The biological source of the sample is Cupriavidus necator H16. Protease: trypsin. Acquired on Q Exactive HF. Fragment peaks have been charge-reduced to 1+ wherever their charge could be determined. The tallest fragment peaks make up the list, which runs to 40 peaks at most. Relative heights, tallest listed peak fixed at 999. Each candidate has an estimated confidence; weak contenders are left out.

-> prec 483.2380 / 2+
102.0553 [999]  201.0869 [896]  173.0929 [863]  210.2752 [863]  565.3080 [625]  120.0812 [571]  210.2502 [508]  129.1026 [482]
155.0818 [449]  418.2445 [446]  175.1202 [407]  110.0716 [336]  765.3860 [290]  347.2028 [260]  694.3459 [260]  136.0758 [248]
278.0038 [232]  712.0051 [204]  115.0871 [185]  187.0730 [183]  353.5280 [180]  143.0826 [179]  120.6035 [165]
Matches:
* EAAEFAATR | almost certain, 99%
Explained intensity: 61%; Bonds covered: 6 of 8; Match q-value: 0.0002; Protein: Phosphoribosylaminoimidazole-succinocarboxamide synthase (purC, Q0KE53); Residues: 193-201; Protein's organism: Cupriavidus necator; Precursor neutral mass: 964.461 Da; Order not shown by the fragments: E1-A2, A7-T8
Assigned peaks:
* 102.0553 = a1
* 201.0869 = b2
* 173.0929 = a2
* 565.3080 = y5
* 120.0812 = imm. F
* 418.2445 = y4
* 175.1202 = y1
* 765.3860 = y7
* 347.2028 = y3
* 694.3459 = y6
* 115.0871 = internal AA-CO
* 143.0826 = internal AA